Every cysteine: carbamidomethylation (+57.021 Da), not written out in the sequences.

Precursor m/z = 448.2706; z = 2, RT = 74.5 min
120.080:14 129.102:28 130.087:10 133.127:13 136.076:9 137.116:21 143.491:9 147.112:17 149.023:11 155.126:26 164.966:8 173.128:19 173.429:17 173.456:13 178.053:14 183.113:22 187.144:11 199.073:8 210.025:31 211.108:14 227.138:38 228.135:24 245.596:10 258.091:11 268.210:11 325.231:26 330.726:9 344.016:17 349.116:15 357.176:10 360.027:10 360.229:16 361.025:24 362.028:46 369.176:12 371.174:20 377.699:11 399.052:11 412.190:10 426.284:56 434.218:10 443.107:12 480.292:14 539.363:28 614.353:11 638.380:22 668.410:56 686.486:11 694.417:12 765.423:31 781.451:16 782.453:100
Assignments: 155.126 = y_1+ +K[Label:13C(6)15N(2)], 268.210 = y_2+ +I, 325.231 = y_3+ +G, 426.284 = y_4+ +T, 539.363 = y_5+ +L, 668.410 = y_6+ +E, 782.453 = y_7+ +N, 228.135 = b_2+ +IN, 357.176 = b_3+ +E, 137.116 = y_1-H2O+, 765.423 = y_7-NH3+, 211.108 = b_2-NH3+
Peptide: INELTGIK[Label:13C(6)15N(2)] - firm, 99%
Mods: a heavy SILAC label on K8
Formula: C33[13C]6H70N8[15N]2O13
Error: +0.1 ppm
Share of listed intensity explained: 39%
From protein: 26S proteasome regulatory subunit 7 (PSMC2, P35998)
Position in protein: 59-66
Observed mass: 894.527 Da
Residues whose order the peaks leave open: none

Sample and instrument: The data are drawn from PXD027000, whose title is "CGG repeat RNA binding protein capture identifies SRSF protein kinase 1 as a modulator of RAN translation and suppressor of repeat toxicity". Organism: Homo sapiens. Experimental condition: strain: HEK293T; material: cells; extract: FLAG pull-down of PP7-tagged RNA. Protease for the digest: trypsin. Run on Orbitrap Fusion, fragmented with HCD.